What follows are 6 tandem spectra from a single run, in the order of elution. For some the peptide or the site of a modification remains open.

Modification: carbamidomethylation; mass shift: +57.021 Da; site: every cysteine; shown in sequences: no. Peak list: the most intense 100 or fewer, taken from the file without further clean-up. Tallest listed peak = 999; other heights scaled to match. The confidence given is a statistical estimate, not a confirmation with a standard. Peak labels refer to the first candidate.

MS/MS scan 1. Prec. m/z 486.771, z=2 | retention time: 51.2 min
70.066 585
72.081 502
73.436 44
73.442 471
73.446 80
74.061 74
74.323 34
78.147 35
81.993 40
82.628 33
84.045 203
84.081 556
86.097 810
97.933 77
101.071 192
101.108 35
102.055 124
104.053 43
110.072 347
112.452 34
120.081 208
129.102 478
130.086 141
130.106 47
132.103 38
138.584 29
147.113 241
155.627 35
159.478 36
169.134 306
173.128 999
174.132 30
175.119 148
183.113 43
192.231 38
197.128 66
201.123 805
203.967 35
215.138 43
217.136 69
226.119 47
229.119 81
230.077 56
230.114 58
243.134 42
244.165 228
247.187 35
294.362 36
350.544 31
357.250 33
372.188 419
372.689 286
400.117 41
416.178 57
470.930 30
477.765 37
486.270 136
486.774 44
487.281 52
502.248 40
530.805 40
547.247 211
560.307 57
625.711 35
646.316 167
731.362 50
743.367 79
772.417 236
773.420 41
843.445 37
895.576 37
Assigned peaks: y1 +K at 147.113, y2 +P at 244.165, y3 +L at 357.250, y7 at 772.417, b2 +TV at 201.123, y1-18 at 129.102, y1-17 at 130.086, b2-18 at 183.113, a1 at 74.061, a2 at 173.128, precursor-18^2 at 477.765, precursor^2 at 486.774, internal DL at 229.119, internal TQ at 230.114, internal TQAD at 416.178, imm(P) at 70.066, imm(V) at 72.081, imm(Q-17) at 84.045, imm(K-17) at 84.081, imm(L/I) at 86.097, imm(Q) at 101.071, imm(K) at 101.108, y1-18 M+1 at 130.106, a2 M+1 at 174.132, y7 M+1 at 773.420
Candidate peptides:
  TVTQADLPK (less likely, 35%)
  another sequence or form (more likely than not, 65%)

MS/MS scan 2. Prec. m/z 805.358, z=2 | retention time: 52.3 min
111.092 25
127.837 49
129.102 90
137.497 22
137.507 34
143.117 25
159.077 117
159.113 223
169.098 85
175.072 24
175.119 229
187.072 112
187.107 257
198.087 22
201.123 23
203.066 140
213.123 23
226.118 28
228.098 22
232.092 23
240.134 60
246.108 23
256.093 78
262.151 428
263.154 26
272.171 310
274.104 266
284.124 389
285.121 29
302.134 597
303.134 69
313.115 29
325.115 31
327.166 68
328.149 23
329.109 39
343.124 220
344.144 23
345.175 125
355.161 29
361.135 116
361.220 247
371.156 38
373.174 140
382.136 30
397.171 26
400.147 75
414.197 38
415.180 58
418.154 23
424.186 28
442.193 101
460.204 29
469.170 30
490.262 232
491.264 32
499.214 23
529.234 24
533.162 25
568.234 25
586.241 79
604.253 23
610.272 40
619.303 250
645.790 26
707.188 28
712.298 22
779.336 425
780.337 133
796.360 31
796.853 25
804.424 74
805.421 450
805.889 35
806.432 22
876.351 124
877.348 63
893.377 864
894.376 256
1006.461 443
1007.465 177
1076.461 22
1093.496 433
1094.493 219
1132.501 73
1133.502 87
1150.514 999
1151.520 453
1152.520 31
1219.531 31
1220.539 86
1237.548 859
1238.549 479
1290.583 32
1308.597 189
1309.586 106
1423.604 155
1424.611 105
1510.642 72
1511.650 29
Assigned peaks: none made
Candidate peptides: no peptide assigned

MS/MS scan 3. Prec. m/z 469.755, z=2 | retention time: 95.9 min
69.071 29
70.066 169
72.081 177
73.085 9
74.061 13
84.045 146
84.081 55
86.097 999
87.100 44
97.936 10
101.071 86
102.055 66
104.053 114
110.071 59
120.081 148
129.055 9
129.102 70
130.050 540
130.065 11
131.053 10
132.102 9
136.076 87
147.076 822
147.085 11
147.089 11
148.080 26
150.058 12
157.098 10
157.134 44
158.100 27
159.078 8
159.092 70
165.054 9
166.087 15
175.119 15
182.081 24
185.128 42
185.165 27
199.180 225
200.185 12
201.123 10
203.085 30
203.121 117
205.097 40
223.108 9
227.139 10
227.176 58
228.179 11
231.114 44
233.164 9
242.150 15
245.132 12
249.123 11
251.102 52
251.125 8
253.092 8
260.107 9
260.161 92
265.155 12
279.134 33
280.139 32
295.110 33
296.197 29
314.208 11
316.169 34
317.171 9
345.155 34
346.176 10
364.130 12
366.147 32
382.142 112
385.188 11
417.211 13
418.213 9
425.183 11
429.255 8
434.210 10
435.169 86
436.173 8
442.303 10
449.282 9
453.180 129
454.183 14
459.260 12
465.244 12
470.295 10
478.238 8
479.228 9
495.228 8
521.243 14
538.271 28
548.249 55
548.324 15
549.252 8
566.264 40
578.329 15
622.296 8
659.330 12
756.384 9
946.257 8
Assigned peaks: none made
Candidate peptides: unassigned

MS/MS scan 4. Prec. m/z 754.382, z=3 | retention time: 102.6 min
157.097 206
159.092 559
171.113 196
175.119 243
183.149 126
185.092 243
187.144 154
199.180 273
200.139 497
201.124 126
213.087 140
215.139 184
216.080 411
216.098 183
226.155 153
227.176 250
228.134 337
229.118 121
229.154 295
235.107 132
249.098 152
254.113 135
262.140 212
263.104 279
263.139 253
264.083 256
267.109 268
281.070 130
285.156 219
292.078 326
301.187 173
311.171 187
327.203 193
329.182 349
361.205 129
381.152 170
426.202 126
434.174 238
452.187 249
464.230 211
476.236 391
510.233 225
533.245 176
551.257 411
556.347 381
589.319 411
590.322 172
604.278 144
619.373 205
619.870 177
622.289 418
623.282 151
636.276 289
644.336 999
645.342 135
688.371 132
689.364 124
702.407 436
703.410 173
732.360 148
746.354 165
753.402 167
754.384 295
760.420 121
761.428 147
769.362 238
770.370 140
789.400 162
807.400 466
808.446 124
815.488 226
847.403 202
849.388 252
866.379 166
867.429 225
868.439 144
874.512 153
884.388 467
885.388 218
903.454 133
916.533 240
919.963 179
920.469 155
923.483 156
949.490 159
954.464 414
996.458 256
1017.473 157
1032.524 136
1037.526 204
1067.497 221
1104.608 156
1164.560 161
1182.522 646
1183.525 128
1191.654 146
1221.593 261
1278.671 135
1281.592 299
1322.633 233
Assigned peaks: y1 +R at 175.119, y7 at 732.360, y8 +D at 847.403, y11 +FGL at 1164.560, y15^2 at 789.400, y17^2 +LD at 903.454, a2 at 171.113, a3 at 228.134, precursor^3 at 754.384
Candidate peptides:
  TPGSLLDVGEKFGLDSQAAAER (more likely than not, 80%)
  another sequence or form (less likely, 20%)

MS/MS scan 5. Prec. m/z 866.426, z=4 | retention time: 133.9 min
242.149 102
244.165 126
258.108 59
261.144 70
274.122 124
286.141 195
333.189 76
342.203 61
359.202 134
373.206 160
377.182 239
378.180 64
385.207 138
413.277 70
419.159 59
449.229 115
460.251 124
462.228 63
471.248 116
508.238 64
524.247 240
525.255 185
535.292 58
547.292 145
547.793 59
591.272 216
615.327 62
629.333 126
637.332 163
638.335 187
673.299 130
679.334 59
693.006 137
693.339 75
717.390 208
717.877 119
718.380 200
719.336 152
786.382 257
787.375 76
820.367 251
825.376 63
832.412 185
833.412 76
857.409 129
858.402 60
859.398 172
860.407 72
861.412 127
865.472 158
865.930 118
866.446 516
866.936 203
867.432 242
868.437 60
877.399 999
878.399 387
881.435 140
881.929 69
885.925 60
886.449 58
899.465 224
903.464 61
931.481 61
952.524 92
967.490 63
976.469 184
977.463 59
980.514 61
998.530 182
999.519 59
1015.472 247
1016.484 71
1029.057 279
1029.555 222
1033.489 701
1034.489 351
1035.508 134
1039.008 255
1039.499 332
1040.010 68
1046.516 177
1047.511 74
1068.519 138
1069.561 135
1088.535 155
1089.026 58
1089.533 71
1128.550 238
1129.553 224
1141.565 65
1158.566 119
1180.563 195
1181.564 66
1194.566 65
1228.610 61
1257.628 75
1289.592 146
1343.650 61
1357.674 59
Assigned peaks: none made
Candidate peptides: no peptide assigned

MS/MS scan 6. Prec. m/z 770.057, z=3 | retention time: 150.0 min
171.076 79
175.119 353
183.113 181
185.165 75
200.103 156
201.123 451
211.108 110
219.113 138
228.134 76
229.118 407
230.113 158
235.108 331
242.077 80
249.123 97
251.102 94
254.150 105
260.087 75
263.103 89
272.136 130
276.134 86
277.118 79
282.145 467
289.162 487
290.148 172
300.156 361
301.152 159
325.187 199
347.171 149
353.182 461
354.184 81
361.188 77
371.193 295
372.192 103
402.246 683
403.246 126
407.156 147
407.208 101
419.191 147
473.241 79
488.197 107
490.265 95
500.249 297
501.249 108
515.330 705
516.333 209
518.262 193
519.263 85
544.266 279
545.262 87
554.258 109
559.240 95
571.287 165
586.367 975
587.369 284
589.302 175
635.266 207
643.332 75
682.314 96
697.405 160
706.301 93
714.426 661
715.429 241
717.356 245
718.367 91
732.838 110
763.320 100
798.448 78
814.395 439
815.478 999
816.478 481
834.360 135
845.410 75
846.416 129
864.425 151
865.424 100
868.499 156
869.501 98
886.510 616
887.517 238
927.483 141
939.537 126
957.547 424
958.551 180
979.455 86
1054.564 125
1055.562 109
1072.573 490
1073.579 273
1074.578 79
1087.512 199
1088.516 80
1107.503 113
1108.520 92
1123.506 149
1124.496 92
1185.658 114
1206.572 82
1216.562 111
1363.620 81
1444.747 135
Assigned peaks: none made
Candidate peptides: no confident match

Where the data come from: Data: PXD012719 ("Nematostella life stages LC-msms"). The sample material stems from Nematostella vectensis. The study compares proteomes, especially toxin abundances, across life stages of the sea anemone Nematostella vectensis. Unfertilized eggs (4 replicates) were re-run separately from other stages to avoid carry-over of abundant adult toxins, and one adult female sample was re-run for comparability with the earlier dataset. The proteins had been digested by trypsin. The fragmentation method was HCD, and the measurements were made on Q Exactive.